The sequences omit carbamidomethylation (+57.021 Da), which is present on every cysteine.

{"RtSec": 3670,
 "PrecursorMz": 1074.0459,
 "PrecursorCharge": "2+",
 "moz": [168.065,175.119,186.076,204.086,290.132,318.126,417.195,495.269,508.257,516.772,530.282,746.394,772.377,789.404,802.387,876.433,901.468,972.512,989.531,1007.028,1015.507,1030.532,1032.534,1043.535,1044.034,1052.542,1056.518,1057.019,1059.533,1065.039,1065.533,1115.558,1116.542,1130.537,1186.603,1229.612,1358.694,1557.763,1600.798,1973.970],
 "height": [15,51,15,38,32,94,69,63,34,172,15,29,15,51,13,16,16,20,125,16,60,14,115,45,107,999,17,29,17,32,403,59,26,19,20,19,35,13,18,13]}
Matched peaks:
m/z 1065.533: precursor-17^2
m/z 1032.534: y8
m/z 318.126: b2
m/z 417.195: b3
m/z 1015.507: y8-17
m/z 1115.558: b10
m/z 789.404: y6
m/z 175.119: y1
m/z 1358.694: b12
m/z 290.132: a2
m/z 1065.039: precursor-18^2
m/z 1229.612: y10-17
m/z 1130.537: y9-17
m/z 1600.798: y14-17
m/z 901.468: b8
m/z 772.377: y6-17
m/z 530.282: b4
m/z 802.387: b7
Call: MWVLTNGVVDSRPCVK[Carbamyl]SR [about even]
Measured neutral mass: 2146.077 Da

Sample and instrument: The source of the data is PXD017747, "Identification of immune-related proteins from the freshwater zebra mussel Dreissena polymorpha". The sample was sourced from Dreissena polymorpha. Digestion: trypsin. Acquisition was done on Q Exactive HF.